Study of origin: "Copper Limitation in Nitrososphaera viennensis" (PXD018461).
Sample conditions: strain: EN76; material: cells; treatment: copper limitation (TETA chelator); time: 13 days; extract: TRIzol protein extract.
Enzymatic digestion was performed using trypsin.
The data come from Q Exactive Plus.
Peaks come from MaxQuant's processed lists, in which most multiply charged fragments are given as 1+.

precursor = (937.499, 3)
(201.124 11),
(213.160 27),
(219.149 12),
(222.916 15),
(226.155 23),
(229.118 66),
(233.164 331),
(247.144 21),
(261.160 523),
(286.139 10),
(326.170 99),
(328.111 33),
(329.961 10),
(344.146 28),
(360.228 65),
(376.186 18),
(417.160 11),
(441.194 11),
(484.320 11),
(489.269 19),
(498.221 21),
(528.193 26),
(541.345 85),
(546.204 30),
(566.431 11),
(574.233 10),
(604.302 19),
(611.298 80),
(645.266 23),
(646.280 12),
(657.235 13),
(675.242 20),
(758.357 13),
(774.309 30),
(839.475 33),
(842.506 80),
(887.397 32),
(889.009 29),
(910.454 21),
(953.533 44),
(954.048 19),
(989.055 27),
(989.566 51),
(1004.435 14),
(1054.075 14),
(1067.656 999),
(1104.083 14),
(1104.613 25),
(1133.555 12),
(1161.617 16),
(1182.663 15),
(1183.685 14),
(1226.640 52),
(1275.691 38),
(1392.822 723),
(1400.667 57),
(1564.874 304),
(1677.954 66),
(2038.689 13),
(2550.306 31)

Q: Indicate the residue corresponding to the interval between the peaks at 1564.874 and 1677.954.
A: Delta = 113.080; match: leucine or isoleucine (L/I) (residue mass 113.084).

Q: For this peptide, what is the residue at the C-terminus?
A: Arginine (R).

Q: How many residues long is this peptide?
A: Number of residues: 26.

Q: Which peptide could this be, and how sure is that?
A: LFVEDTEAEVLGDPLDPKTTVGPLVR (confident)

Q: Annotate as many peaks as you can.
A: 201.124 int(TV); 213.160 int(VL); 219.149 int(FV-CO); 226.155 int(PK); 229.118 int(VE); 233.164 a2; 247.144 int(FV); 261.160 b2; 286.139 int(LGD); 326.170 int(DPL); 344.146 int(VED); 360.228 b3; 376.186 int(FVE); 417.160 int(DTEA); 441.194 int(DPLD); 484.320 y4; 489.269 b4; 541.345 y5; 604.302 b5; 839.475 y16(2+); 842.506 y8; 887.397 b8-H2O; 889.009 y17(2+); 953.533 y18(2+); 989.055 y19(2+); 989.566 y19(2+) M+1; 1067.656 y10; 1104.083 y21(2+); 1133.555 b10; 1161.617 y22(2+); 1182.663 y11; 1275.691 y24(2+); 1392.822 y13; 1400.667 b13-H2O; 1564.874 y15; 1677.954 y16; 2550.306 y24

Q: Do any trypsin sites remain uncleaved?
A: 1, C-terminal to K18.

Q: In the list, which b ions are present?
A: b2, b3, b4, b5 and b10.

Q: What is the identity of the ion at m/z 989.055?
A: m/z: 989.055 | Ion: y19(2+) | Description: the last 19 residues (AEVLGDPLDPKTTVGPLVR), charge 2+